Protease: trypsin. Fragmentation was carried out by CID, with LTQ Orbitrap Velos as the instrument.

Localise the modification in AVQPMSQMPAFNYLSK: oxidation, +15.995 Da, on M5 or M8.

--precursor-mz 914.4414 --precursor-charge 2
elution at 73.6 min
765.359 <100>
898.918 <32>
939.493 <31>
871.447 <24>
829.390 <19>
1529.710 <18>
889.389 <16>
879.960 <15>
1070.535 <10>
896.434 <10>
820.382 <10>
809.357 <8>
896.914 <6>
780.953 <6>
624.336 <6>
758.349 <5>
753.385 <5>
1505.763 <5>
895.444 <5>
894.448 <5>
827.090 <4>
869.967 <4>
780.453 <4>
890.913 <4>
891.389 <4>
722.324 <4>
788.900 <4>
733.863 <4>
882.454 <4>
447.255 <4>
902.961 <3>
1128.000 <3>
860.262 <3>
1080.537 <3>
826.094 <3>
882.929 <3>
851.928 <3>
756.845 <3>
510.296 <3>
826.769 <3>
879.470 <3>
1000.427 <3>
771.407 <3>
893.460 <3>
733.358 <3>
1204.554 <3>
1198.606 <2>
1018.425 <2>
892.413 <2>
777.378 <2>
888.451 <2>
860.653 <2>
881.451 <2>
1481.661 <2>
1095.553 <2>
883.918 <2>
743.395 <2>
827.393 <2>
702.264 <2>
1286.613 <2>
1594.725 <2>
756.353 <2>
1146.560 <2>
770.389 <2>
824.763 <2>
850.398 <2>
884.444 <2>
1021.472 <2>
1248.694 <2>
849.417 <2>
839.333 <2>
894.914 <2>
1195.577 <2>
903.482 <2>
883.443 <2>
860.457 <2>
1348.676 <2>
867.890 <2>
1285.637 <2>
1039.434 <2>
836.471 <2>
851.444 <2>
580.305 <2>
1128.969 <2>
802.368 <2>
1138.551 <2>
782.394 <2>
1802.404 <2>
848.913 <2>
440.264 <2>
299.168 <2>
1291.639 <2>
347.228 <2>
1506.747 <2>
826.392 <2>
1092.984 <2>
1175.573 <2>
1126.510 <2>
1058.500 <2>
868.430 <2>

Site = M5; peptide = AVQPM(ox)SQMPAFNYLSK. M5 accounts for b7 at 758.349, y9 at 1070.535 and y10 at 1198.606, which M8 cannot do.

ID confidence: high
Ion assignments: b3 299.168, y3 347.228, y4 510.296, y5 624.336, y13-CH4SO^2+ 733.358, y13-CH4SO^2+ M+1 733.863, y6-H2O 753.385, y13-H2O^2+ 756.353, y13-NH3^2+ 756.845, b7 758.349, y13^2+ 765.359, y6 771.407, y14-H2O^2+ 820.382, y14^2+ 829.390, b8 889.389, y8 939.493, y9 1070.535, y10 1198.606, b11 1204.554, y11 1285.637, b13 1481.661, y13 1529.710, b14 1594.725